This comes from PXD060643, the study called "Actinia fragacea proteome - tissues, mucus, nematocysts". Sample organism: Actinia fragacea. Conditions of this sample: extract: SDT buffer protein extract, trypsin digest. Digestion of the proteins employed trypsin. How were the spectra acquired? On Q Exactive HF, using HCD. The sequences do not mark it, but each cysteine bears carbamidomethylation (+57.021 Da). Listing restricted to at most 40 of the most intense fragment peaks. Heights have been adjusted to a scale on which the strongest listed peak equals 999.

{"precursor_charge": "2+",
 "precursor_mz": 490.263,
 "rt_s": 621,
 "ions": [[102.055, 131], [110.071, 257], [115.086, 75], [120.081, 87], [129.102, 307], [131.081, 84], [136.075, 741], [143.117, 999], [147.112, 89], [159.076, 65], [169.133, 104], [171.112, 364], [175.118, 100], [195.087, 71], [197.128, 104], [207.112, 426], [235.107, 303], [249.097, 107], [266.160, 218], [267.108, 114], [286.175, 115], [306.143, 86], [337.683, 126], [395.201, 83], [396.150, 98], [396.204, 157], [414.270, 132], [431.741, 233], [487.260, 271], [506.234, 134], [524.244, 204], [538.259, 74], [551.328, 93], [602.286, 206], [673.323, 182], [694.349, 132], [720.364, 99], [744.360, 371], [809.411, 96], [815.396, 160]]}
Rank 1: GLEEHKPVA (0.99)
PTMs: none | Molecular formula: C43H70N12O14 | Calculated monoisotopic mass: 978.5134 Da | Matched intensity: 37% | Bonds covered: 5 of 8 | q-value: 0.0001 | Observed mass: 978.511 Da | Termini: one end was not made by the enzyme | Order not shown by the fragments: G1-L2, V8-A9
Ions assigned:
| m/z | ion |
|---|---|
| 286.175 | y3 |
| 414.270 | y4 |
| 551.328 | y5 |
| 809.411 | y7 |
| 171.112 | b2 |
| 694.349 | b6 |
| 396.204 | b7^2 |
| 143.117 | a2 |
| 395.201 | internal-EHK |
| 396.150 | internal-EEH |
| 524.244 | internal-EEHK |
| 102.055 | E immonium |
| 110.071 | H immonium |